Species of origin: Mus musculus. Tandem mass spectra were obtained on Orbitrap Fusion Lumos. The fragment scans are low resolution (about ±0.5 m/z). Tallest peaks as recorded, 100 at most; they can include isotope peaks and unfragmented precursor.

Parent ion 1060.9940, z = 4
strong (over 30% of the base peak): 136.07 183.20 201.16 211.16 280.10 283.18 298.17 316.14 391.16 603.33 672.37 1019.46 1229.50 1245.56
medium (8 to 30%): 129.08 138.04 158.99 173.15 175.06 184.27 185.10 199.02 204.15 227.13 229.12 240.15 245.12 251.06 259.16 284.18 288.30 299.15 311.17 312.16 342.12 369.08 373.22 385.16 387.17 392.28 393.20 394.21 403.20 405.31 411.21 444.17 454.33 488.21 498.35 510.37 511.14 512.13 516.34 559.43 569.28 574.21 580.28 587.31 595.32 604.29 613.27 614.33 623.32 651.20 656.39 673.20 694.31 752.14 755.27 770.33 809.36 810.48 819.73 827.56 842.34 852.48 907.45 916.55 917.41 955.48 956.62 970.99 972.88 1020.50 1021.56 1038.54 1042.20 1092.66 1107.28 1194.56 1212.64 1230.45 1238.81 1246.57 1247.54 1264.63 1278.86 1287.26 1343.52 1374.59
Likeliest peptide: YFPISLSDLASVDYDPFMHLESLKEPEPLHS[Phospho]PDSER [0.98]
PTMs: phosphorylation on S31
Molecular formula: C188H279N44O64PS
Theoretical neutral mass: 4239.9388 Da
Explained intensity: 35%
Bonds covered: 11 of 35
Protein match: Ral GTPase-activating protein subunit alpha-1 (Ralgapa1, Q6GYP7)
Protein positions: 1447-1482
Species: Mus musculus
Stretches of unproven order: Y1-F2, P3-S11, V12-P16, F17-S22, L23-E25, P26-E27, P28-L29, P32-D33, S34-E35
Peak assignments: {"136.07": "immonium Y", "175.06": "y1", "283.18": "a2", "311.17": "b2", "373.22": "y3-18", "391.16": "y3", "454.33": "y7(2+)", "488.21": "y4-18", "559.43": "y9(2+)", "603.33": "y5", "604.29": "y5 13C", "672.37": "y6-98 or y11(2+)", "770.33": "y6", "809.36": "y7-98", "810.48": "y7-98 13C", "907.45": "y7", "1019.46": "y9-98", "1194.56": "b11", "1229.50": "y20(2+)", "1245.56": "y11-98", "1264.63": "b22(2+)", "1343.52": "y11", "1374.59": "y12-98"}